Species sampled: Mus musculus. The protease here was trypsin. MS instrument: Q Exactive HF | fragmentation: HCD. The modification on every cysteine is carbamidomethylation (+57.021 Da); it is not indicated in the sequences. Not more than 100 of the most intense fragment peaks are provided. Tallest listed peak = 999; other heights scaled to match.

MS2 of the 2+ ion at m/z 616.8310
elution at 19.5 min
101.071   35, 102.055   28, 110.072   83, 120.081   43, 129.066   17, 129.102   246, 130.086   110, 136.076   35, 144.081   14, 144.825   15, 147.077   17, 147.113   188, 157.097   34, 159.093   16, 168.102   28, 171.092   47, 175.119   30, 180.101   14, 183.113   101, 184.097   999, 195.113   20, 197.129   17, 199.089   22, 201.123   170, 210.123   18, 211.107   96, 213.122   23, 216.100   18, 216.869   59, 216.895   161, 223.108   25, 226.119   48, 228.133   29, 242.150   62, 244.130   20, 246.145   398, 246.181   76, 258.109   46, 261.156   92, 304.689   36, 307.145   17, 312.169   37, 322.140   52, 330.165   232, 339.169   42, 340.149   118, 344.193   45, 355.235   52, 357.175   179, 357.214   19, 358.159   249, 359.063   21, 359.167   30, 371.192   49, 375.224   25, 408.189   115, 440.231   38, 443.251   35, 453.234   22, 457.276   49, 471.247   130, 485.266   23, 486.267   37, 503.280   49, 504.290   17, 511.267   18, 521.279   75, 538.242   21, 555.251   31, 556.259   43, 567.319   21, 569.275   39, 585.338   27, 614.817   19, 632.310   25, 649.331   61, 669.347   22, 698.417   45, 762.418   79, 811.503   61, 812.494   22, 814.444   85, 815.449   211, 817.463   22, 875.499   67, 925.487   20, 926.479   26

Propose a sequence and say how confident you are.
K[Succinyl]EILQIM[Oxidation]NK, confident, 99%

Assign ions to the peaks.
y1+ 147.11 | y2+ 261.16 | y3+ 408.19 | y4+ 521.28 | y5+ 649.33 | y6+ 762.42 | y7+ 875.50 | b2+ 358.16 | b3+ 471.25 | y1-H2O+ 129.10 | y1-NH3+ 130.09 | y2-NH3+ 244.13 | y3-CH4SO+ 344.19 | y4-CH4SO+ 457.28 | y5-CH4SO+ 585.34 | y5-NH3+ 632.31 | y6-CH4SO+ 698.42 | y7-CH4SO+ 811.50 | b2-H2O+ 340.15 | b3-H2O+ 453.23 | a1+ 201.12 | a2+ 330.17 | a3+ 443.25 | int(ILQ) 355.24 | imm. Q 101.07 | imm. E 102.06

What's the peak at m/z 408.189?
That's y3+ at m/z 408.189, in other words the last 3 residues (MNK), charge 1+.

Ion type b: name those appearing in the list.
b2 and b3.

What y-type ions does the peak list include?
y1, y2, y3, y4, y5, y6 and y7.

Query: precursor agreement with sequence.
Calculated m/z 616.8314 implies an error of -0.6 ppm.